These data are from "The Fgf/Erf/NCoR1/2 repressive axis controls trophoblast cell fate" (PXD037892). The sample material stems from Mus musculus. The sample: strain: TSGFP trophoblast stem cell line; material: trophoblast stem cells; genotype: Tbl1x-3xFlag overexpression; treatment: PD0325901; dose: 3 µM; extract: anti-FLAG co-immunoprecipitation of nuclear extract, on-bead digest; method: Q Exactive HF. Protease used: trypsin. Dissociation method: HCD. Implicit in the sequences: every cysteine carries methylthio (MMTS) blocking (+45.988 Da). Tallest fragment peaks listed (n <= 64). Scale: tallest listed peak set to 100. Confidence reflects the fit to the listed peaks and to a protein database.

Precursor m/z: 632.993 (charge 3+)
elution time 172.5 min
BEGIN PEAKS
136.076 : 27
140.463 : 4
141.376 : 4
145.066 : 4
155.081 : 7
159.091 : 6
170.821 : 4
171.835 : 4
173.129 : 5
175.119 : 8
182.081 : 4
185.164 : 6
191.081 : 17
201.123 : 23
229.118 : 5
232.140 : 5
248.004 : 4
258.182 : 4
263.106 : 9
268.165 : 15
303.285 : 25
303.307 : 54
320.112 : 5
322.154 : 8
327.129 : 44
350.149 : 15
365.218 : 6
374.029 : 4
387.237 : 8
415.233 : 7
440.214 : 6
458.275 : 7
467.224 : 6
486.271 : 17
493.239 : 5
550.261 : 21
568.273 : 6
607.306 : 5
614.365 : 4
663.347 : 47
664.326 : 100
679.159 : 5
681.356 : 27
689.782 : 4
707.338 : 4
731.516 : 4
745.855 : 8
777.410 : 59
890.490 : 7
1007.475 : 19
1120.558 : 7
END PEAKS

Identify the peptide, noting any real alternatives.
SHELTIPNDLIGCIIGR - 99%

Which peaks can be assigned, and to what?
175.119	y1
201.123	internal-DL-CO
229.118	internal-DL
232.140	y2
320.112	internal-IGC
327.129	internal-PND
440.214	internal-IPND
467.224	b4
550.261	b5-H2O
568.273	b5
607.306	y5
663.347	b6-H2O
664.326	y6
681.356	b6
777.410	y7
890.490	y8
1007.475	b9
1120.558	b10